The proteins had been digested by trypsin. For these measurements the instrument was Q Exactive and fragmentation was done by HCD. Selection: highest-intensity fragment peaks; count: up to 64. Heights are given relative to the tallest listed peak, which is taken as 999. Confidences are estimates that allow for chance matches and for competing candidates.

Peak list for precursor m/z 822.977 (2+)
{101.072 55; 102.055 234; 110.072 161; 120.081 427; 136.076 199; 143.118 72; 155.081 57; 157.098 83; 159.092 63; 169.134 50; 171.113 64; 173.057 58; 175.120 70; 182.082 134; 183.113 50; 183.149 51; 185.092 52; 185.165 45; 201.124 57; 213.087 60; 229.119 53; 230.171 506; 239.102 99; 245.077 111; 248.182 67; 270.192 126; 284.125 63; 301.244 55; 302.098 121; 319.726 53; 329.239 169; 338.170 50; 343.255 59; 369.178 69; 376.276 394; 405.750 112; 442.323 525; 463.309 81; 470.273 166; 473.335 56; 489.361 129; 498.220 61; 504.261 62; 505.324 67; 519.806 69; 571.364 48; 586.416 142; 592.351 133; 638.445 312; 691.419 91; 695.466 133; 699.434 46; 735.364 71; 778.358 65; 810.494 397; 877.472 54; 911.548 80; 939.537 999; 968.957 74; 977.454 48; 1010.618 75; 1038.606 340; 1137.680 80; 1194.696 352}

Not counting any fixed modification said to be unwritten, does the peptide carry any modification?
Yes, a TMT 6/10/11-plex tag on the N-terminus.

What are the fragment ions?
182.082 -> y1 +Y, 239.102 -> y2 +G, 338.170 -> y3 +V, 329.239 -> b1 +(+229.16)-V, 442.323 -> b2 +L, 638.445 -> b4 +PV, 695.466 -> b5 +G, 810.494 -> b6 +D, 939.537 -> b7 +E, 1038.606 -> b8 +V, 1137.680 -> b9 +V, 1194.696 -> b10 +G, 301.244 -> a1, 911.548 -> a7, 143.118 -> int(GI-CO), 157.098 -> int(VG), 171.113 -> int(GI), 173.057 -> int(GD), 201.124 -> int(EV-CO), 229.119 -> int(EV), 245.077 -> int(DE), 302.098 -> int(GDE), 369.178 -> int(PVGD), 498.220 -> int(PVGDE), 102.055 -> immonium E, 136.076 -> immonium Y, 230.171 -> cleaved tag

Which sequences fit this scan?
(+229.16)-VLPVGDEVVGIVGY (0.99)

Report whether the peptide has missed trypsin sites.
Count: 0.

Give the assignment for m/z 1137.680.
The signal at m/z 1137.680 corresponds to b9, namely the first 9 residues (VLPVGDEVV), charge 1+.

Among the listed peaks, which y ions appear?
y1, y2 and y3.